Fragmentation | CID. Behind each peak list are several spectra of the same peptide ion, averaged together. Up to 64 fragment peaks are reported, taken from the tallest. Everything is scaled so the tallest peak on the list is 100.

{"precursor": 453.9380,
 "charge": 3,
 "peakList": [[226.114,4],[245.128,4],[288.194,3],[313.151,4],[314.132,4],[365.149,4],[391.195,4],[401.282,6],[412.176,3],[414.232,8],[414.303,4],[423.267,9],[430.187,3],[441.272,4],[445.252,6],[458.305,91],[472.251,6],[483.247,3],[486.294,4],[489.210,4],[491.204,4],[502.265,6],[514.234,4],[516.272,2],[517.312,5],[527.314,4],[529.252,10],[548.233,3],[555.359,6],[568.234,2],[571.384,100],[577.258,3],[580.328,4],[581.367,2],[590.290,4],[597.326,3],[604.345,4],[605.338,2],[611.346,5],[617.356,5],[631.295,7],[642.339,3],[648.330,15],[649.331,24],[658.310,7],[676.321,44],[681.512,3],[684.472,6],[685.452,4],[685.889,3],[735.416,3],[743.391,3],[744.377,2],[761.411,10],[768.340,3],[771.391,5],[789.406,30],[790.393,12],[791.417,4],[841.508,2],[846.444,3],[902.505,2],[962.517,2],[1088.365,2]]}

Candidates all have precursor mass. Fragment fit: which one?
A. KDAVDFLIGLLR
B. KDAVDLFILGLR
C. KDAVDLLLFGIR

A - KDAVDFLIGLLR. Match counts for b and y ions: 10 for A, 8 for B and 4 for C.

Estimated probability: 99%
Assigned peaks: b2-H2O+ = 226.114 | y2+ = 288.194 | y3+ = 401.282 | b4+ = 414.232 | y4-NH3+ = 441.272 | y4+ = 458.305 | b5+ = 529.252 | y5+ = 571.384 | a6+ = 648.330 | b6-H2O+ = 658.310 | b6+ = 676.321 | y6+ = 684.472 | a7+ = 761.411 | b7-H2O+ = 771.391 | b7+ = 789.406 | b8+ = 902.505